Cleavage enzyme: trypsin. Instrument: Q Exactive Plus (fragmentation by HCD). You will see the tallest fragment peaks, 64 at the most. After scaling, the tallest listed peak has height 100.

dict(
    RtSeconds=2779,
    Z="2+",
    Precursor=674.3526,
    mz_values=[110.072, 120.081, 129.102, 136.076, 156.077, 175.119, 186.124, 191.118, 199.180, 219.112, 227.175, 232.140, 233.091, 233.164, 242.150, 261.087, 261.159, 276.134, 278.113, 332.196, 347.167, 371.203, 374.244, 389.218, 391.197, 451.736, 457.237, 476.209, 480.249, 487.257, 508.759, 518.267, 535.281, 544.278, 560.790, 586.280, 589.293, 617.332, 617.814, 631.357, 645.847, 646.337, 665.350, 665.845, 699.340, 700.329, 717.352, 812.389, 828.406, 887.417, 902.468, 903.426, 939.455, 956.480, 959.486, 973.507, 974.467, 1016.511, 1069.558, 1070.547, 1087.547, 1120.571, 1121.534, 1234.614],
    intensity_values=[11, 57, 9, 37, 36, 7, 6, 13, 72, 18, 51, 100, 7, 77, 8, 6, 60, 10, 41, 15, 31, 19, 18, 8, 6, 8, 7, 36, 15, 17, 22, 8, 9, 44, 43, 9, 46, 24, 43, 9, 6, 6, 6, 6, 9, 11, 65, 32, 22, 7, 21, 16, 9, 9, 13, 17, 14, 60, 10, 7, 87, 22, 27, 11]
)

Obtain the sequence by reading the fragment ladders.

The precursor appears at m/z 674.3526 with charge 2+; its neutral mass is 1346.691 Da.

y series, C-terminal residue first, counted from water plus a proton (19.018):
y1 175.119: +156.101 = R
y2 232.140: +57.021 = G
y3 347.167: +115.027 = D
y4 476.209: +129.042 = E
y5 589.293: +113.084 = L/I
y6 717.352: +128.059 = Q
y? 1234.614: +517.262 = a gap of unknown composition
From the final y ion to the full peptide (MH+): 113.08 = L/I

b ions read from the N-terminal end; the starting point is a proton (1.007):
b2 227.175: +226.168 = tentatively L/I + L/I
b3 374.244: +147.069 = F

Across the two ladders, b 227.175 to the complement of y 1234.614: 113.08 = L/I
Across the two ladders, b 374.244 to the complement of y 717.352: 257.11 = a gap consistent with A + W, or E + Q

Result: LLF<gap 257.11>QLEDGR, incomplete where a mass is shown. Mass does not tell L from I, so L stands for either.

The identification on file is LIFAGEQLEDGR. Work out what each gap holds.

257.11: AGE, 257.101 by calculation
Calculated mass 1346.683 Da; observed 1346.691 Da.

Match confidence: 90%
Peak identities: y1 = 175.119, y2 = 232.140, y3 = 347.167, y4 = 476.209, y5 = 589.293, y6 = 717.352, y11 = 1234.614, b2 = 227.175, b3 = 374.244, y6-H2O = 699.340, y6-NH3 = 700.329, a2 = 199.180, p-H2O++ = 665.350, int FA-CO = 191.118, int FA = 219.112, int IF-CO = 233.164, int QL = 242.150, int IF = 261.159, int FAG = 276.134, int IFA = 332.196, int IFAG = 389.218, imm(F) = 120.081, p-H2O++ 13C = 665.845